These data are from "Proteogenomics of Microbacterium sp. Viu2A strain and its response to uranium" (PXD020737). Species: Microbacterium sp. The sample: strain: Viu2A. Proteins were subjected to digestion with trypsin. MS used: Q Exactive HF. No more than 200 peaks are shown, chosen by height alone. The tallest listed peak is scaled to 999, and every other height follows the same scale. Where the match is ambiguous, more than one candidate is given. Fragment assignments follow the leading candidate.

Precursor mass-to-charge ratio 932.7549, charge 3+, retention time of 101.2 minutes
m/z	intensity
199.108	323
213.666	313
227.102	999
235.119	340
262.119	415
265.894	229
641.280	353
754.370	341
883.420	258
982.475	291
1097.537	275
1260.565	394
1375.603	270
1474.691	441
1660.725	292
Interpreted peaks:
y5	641.280
y6 +L	754.370
y7 +E	883.420
y8 +V	982.475
y10 +YD	1260.565
y11 +D	1375.603
y12 +V	1474.691
y13 +W	1660.725
b2 +FN	262.119
PE-CO internal	199.108
PE internal	227.102
PH internal	235.119
Top candidate: FNPEVDAEPHWVDYDVELYSTDR
Confidence: 90%
PTMs: none | Chemical formula: C126H174N30O43 | Calculated mass: 2795.2351 Da | Share of listed intensity explained: 85% | Neutral mass: 2795.243 Da | Order taken from the database: F1-N2, P3-H10, Y14-D15, Y19-R23